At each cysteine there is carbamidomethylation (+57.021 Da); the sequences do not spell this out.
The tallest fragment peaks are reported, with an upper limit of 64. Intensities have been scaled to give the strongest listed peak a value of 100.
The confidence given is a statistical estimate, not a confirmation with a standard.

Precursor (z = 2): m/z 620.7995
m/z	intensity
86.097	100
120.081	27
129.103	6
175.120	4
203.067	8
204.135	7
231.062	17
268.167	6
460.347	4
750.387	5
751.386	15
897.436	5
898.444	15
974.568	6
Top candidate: DDLFDFNGLGK
Confidence in the match: highly likely, 90%
Runners-up: none found
Modifications: none | Elemental formula: C56H81N13O19 | Theoretical neutral mass: 1239.5772 Da | Intensity explained: 78% | Bond coverage: 4 of 10 | Measured neutral mass: 1239.584 Da
Matched peaks: 86.097 -> immonium L/I | 120.081 -> immonium F | 129.103 -> y1-H2O | 203.067 -> a2 | 204.135 -> y2 | 231.062 -> b2 | 750.387 -> y7 | 897.436 -> y8

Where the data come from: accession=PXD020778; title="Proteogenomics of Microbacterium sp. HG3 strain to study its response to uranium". Sampled organism(s): Microbacterium sp. The study examines the proteome of Microbacterium sp. HG3 exposed to 10 µM uranyl nitrate compared with unexposed control cultures. Samples were taken 30 min, 4 h and 24 h after exposure, and spectra were searched against a protein database derived from the strain's complete genome. The sample: strain: HG3. The enzyme used for digestion was trypsin. Note that the instrument was Q Exactive HF.